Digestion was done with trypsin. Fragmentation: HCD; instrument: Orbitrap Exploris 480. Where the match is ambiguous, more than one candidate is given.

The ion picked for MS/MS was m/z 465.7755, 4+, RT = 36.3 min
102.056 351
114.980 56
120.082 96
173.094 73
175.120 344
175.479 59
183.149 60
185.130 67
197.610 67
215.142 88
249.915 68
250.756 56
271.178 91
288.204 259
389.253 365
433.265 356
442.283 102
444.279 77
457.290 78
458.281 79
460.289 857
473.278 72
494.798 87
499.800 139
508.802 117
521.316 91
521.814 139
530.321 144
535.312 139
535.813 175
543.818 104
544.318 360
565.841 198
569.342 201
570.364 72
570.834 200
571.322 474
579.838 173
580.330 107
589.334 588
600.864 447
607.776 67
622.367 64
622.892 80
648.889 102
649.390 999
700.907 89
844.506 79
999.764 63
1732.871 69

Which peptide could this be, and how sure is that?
{"AIRIDKFTAAALEATLR": "99%"}

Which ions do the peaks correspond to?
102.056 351 immonium E
114.980 56 ?
120.082 96 immonium F
173.094 73 int TA
175.120 344 y1
175.479 59 ?
183.149 60 ?
185.130 67 b2
197.610 67 ?
215.142 88 int TL
249.915 68 ?
250.756 56 ?
271.178 91 y2-17
288.204 259 y2
389.253 365 y3
433.265 356 ?
442.283 102 y4-18
444.279 77 ?
457.290 78 ?
458.281 79 ?
460.289 857 y4
473.278 72 b8^2
494.798 87 ?
499.800 139 b9-18^2
508.802 117 b9^2
521.316 91 ?
521.814 139 ?
530.321 144 ?
535.312 139 b10-18^2
535.813 175 b10-17^2
543.818 104 ?
544.318 360 b10^2
565.841 198 ?
569.342 201 b5
570.364 72 ?
570.834 200 b11-18^2
571.322 474 y5-18
579.838 173 b11^2
580.330 107 ?
589.334 588 y5
600.864 447 ?
607.776 67 ?
622.367 64 ?
622.892 80 ?
648.889 102 ?
649.390 999 ?
700.907 89 b13^2
844.506 79 b7
999.764 63 ?
1732.871 69 ?

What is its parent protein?
L-seryl-tRNA(Sec) selenium transferase (selA, A0A1M6J5Z7, Desulfofundulus thermosubterraneus), residues 326 to 342.